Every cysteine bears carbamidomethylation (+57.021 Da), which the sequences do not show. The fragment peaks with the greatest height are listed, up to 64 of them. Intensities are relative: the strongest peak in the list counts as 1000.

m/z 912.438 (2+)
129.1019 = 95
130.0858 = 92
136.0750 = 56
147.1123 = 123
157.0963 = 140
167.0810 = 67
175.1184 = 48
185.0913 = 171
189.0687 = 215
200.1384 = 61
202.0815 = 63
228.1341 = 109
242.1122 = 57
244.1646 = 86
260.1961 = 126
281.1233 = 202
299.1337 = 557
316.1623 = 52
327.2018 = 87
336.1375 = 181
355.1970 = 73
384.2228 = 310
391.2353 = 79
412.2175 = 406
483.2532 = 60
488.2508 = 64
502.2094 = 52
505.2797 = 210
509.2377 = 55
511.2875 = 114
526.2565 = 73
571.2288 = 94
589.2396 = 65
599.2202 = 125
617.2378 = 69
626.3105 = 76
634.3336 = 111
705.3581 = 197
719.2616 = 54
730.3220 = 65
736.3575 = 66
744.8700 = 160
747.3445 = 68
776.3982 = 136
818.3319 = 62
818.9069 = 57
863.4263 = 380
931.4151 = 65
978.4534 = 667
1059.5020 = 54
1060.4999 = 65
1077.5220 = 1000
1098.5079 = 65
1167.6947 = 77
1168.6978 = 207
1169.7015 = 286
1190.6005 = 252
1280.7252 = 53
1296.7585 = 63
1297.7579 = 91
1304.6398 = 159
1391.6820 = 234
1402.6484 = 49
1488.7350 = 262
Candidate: MGFPSNIVDSAAENMIK (0.99)
Molecular formula: C78H126N20O26S2
Cleavages seen: 14 of 16
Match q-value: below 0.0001
Order taken from the database: M1-G2, A12-E13
Fragment matches: y_1-H2O 129.1019 | y_1-NH3 130.0858 | y_1 147.1123 | int PS-CO 157.0963 | int PS-H2O 167.0810 | int PS 185.0913 | b_2 189.0687 | int NI-CO 200.1384 | int SN 202.0815 | int NI 228.1341 | y_2 260.1961 | int PSN-H2O 281.1233 | int PSN 299.1337 | int NIV 327.2018 | b_3 336.1375 | y_3 391.2353 | int PSNI 412.2175 | y_4-NH3 488.2508 | b_5-H2O 502.2094 | y_4 505.2797 | int PSNIV 511.2875 | b_6-NH3 617.2378 | int PSNIVD 626.3105 | y_6 705.3581 | b_7-NH3 730.3220 | y_14-NH3++ 736.3575 | y_14++ 744.8700 | b_7 747.3445 | y_7 776.3982 | y_8 863.4263 | y_9 978.4534 | y_10-H2O 1059.5020 | y_10-NH3 1060.4999 | y_10 1077.5220 | y_11 1190.6005 | y_12 1304.6398 | y_13 1391.6820 | y_14 1488.7350

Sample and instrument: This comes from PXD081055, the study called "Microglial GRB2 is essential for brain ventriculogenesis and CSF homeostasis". Species: Mus musculus. Conditions of this sample: material: whole brain; genotype: wild type (Grb2 fl/fl control). Peptides were produced with trypsin as the protease. Instrument: Q Exactive Plus (fragmentation by HCD).